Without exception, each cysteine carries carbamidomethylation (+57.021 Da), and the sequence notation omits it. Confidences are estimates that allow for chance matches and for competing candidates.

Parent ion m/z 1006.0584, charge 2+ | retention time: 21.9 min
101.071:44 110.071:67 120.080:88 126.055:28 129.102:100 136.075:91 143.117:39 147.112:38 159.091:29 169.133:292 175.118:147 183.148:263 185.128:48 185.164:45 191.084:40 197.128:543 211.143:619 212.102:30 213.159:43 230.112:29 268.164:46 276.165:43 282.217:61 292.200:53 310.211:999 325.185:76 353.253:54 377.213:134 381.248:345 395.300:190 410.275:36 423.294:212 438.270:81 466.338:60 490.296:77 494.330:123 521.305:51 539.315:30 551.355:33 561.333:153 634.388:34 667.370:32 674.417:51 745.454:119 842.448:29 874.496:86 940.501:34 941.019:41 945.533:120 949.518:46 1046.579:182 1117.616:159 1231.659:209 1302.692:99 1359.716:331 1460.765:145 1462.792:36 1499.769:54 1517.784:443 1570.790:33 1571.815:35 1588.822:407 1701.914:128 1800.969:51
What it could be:
1. IPVIAGTGANATAEAIALTTR (confidence 0.99)
Error: -4.3 ppm | Matched intensity: 88% | Bonds covered: 20 of 20 | Observed mass: 2010.102 Da | Residues the ladder does not order: none
Peak assignments: 175.12 -> y1 +R; 276.17 -> y2 +T; 377.21 -> y3 +T; 490.30 -> y4 +L; 561.33 -> y5 +A; 674.42 -> y6 +I; 745.45 -> y7 +A; 874.50 -> y8 +E; 945.53 -> y9 +A; 1046.58 -> y10 +T; 1117.62 -> y11 +A; 1231.66 -> y12 +N; 1302.69 -> y13 +A; 1359.72 -> y14 +G; 1460.77 -> y15 +T; 1517.78 -> y16 +G; 1588.82 -> y17 +A; 1701.91 -> y18 +I; 1800.97 -> y19 +V; 949.52 -> y20 2+ +P; 211.14 -> b2 +IP; 310.21 -> b3 +V; 423.29 -> b4 +I; 494.33 -> b5 +A; 551.36 -> b6 +G; 1499.77 -> y16-H2O; 842.45 -> y18-H2O 2+; 292.20 -> b3-H2O; 634.39 -> b7-H2O; 183.15 -> a2; 282.22 -> a3; 395.30 -> a4; 466.34 -> a5; 169.13 -> internal PV-CO; 185.13 -> internal IA; 185.16 -> internal VI-CO; 197.13 -> internal PV; 212.10 -> internal AGT-H2O; 213.16 -> internal VI; 230.11 -> internal AGT; 381.25 -> internal PVIA; 438.27 -> internal PVIAG; 539.32 -> internal PVIAGT

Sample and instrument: The digest was prepared with trypsin. Instrument = Q Exactive HF; fragmentation = HCD.